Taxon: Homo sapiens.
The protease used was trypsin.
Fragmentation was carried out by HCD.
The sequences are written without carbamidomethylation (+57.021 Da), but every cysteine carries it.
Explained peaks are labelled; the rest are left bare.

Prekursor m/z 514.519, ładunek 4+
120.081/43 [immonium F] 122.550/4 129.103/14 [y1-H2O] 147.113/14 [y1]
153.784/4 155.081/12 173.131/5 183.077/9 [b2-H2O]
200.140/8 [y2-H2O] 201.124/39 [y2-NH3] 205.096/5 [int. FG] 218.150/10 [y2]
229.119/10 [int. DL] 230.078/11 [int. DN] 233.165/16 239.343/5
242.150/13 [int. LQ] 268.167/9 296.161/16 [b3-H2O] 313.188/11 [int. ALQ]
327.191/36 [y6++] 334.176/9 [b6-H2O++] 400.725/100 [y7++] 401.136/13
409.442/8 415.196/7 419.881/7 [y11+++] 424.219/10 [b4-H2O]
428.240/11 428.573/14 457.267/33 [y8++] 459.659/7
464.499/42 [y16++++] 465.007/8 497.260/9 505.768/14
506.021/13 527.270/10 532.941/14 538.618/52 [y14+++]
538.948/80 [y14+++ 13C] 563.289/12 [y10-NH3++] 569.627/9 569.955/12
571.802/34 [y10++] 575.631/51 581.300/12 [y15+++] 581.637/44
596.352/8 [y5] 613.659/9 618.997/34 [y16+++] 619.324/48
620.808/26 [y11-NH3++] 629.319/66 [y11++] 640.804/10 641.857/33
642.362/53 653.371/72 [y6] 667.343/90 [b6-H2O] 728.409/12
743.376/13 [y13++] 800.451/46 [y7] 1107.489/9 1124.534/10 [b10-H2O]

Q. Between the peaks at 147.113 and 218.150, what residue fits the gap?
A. Peak-to-peak difference 71.037; matches alanine (A), residue mass 71.037.

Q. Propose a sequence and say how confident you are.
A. EALQKDLDDNLFGQHLAK - near certain, 99%